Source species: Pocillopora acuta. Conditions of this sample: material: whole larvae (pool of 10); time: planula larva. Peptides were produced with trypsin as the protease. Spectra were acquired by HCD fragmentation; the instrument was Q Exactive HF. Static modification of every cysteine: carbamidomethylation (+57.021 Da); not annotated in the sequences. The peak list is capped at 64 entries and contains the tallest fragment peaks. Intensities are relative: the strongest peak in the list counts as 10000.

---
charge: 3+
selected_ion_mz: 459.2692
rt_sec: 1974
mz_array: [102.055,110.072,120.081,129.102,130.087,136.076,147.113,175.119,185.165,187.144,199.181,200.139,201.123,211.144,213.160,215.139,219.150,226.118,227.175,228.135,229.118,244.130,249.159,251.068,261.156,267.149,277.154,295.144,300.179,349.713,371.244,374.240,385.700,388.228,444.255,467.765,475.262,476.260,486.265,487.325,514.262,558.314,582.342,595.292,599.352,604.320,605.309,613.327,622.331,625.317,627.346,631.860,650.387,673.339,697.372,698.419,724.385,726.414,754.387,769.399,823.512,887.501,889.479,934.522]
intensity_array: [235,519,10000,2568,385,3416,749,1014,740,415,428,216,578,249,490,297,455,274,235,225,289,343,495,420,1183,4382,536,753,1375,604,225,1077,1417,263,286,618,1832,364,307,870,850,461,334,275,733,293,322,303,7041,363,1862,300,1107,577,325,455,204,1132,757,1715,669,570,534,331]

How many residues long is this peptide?
Residues: 11.

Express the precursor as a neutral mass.
The expression (m/z − 1.00728) × 3 evaluates to 1374.786 Da.

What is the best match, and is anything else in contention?
1) IDRELVYLLNK	99%

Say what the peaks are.
ion	m/z
immonium E	102.06
y1-H2O	129.10
y1-NH3	130.09
immonium Y	136.08
y1	147.11
a2	201.12
b2	229.12
y2-NH3	244.13
y2	261.16
y3	374.24
a4	486.27
y4	487.33
b4	514.26
a5	599.35
b5	627.35
y10++	631.86
y5	650.39
a6	698.42
b6	726.41
b7	889.48
Looks chimeric with: FFFSNVR, charge 2, m/z 458.74; its peaks: y1 175.12, b2 295.14, y3 388.23, y4 475.26, y5 622.33, y6 769.40